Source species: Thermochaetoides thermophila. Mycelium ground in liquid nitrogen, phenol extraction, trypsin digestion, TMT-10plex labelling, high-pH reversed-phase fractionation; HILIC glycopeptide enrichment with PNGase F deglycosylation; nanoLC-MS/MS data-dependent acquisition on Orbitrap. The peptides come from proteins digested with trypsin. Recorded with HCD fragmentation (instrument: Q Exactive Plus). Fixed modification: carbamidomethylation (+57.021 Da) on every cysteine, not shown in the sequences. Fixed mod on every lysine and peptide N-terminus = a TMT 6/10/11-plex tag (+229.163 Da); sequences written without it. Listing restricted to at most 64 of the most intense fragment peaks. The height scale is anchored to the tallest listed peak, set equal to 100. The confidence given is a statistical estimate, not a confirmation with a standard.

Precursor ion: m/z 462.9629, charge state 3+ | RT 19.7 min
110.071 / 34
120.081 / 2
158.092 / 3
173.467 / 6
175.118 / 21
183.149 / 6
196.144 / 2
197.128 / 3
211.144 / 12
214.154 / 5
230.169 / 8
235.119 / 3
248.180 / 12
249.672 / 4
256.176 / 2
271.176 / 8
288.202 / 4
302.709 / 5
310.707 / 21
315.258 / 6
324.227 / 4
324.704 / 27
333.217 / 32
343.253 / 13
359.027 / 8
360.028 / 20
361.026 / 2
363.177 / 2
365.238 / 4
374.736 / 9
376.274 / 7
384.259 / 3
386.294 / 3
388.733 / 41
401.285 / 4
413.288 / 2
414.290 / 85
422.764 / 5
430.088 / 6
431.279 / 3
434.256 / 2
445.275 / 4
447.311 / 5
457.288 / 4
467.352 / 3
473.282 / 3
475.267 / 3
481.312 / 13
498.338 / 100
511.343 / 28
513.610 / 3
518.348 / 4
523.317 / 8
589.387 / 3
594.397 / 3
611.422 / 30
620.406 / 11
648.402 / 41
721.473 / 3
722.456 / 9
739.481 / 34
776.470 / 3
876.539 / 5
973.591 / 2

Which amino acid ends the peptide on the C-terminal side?
Arginine [R].

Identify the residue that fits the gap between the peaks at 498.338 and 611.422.
They sit 113.084 apart, and that matches leucine or isoleucine (L/I) (residue mass 113.084).

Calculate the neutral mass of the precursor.
(m/z − 1.00728) × 3 = 1385.867 Da.

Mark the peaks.
175.118 y1 +R; 288.202 y2 +I; 401.285 y3 +L; 498.338 y4 +P; 249.672 y4^2+; 611.422 y5 +I; 739.481 y6 +Q; 876.539 y7 +H; 973.591 y8 +P; 343.253 b1 +L; 414.290 b2 +A; 511.343 b3 +P; 648.402 b4 +H; 324.704 b4^2+; 388.733 b5^2+ +Q; 445.275 b6^2+ +I; 158.092 y1-NH3; 271.176 y2-NH3; 384.259 y3-NH3; 481.312 y4-NH3; 594.397 y5-NH3; 722.456 y6-NH3; 315.258 a1; 386.294 a2; 620.406 a4; 457.288 prec-NH3^3+; 183.149 int. IP-CO; 211.144 int. IP; 235.119 int. PH; 324.227 int. IPL; 363.177 int. PHQ; 110.071 H immonium; 230.169 cleaved tag

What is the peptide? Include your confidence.
1) LAPHQIPLIR, probability 99%

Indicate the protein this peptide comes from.
DNA helicase (CTHT_0067000, G0SGN6, Chaetomium thermophilum), residues 477 to 486.